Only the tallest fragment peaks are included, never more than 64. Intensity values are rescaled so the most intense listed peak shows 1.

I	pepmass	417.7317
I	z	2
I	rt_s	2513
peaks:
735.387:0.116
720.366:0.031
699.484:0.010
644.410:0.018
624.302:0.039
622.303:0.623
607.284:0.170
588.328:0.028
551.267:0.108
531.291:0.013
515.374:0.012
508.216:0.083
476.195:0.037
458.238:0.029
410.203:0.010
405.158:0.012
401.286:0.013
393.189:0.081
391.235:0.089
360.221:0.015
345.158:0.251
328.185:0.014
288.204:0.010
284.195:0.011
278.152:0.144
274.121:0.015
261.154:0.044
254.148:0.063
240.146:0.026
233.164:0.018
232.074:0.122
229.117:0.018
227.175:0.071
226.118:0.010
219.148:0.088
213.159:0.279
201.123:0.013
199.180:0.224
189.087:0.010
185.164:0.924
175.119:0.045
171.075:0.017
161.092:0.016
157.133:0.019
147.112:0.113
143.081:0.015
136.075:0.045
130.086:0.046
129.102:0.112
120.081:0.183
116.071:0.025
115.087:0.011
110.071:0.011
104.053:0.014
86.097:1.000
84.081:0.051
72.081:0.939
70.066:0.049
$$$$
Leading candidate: VLAC(cam)LMK
Chance of being right: 99%
Lower-ranked matches: nothing close
Molecular formula: C36H67N9O9S2
Theoretical neutral mass: 833.4503 Da
Precursor error: -1.8 ppm
Explained intensity: 76%
Backbone bonds with an ion: 6 of 6
Precursor neutral mass: 833.449 Da
Order not fixed by the main ion series: none
Labelled peaks: 86.097 (Imm-L/I), 72.081 (Imm-V), 185.164 (a_2), 622.303 (y_5), 213.159 (b_2), 345.158 (internal-LAC(cam)), 278.152 (y_2), 232.074 (internal-AC(cam)), 735.387 (y_6), 147.112 (y_1), 129.102 (y_1-18), 551.267 (y_4), 391.235 (y_3), 84.081 (Imm-K-17), 130.086 (y_1-17), 476.195 (internal-AC(cam)LM), 458.238 (internal-LAC(cam)L), 274.121 (internal-C(cam)L), 104.053 (Imm-M), 405.158 (internal-C(cam)LM), 284.195 (b_3)

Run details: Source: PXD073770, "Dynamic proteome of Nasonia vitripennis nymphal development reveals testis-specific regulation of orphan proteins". This one is from Nasonia vitripennis. enzyme=trypsin. MS used: Q Exactive HF.